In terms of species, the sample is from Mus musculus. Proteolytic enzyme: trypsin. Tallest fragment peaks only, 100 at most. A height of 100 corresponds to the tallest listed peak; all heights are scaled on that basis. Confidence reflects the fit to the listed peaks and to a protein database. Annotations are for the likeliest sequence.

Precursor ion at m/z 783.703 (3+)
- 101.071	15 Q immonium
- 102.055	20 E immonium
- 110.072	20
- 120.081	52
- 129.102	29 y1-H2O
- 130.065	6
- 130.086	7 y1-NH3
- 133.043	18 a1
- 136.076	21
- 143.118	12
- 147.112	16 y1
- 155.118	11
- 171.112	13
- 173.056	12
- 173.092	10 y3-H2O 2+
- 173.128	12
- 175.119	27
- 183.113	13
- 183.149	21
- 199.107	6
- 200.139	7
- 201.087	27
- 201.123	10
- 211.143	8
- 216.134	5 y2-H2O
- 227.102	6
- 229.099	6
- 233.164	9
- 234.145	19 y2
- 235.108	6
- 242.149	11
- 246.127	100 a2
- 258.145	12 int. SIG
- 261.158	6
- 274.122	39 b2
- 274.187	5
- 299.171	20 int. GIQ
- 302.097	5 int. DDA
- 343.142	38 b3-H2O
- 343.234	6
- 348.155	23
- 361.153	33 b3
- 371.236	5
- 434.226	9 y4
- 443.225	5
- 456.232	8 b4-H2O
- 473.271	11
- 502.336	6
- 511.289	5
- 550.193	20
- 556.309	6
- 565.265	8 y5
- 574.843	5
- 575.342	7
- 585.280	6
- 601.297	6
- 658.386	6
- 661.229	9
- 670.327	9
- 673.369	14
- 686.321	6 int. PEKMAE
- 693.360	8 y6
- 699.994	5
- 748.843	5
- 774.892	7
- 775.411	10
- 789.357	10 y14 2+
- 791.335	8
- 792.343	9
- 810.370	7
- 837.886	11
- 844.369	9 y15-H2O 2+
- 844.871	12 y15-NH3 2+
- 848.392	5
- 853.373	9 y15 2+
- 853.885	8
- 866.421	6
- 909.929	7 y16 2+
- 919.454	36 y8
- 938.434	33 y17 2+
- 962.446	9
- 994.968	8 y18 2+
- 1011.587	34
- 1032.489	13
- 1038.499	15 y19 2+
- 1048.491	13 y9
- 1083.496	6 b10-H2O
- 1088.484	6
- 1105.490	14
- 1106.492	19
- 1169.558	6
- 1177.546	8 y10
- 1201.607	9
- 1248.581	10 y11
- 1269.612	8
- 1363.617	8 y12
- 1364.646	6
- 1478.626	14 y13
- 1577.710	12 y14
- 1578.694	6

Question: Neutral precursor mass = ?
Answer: A neutral mass of 2348.087 Da follows from (m/z − 1.00728) × 3.

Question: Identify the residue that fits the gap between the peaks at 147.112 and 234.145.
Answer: Between the peaks lies a gap of 87.033, matching serine (S), for which the residue mass is 87.032.

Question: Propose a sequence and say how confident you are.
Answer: C[Carbamidomethyl]LSIGIQVDDAEEPEKMAESK (99%)

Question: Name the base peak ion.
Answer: m/z 246.127 represents a2, namely the first 2 residues (CL), charge 1+, minus CO.

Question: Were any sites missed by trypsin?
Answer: The number of missed sites is 1: after K16.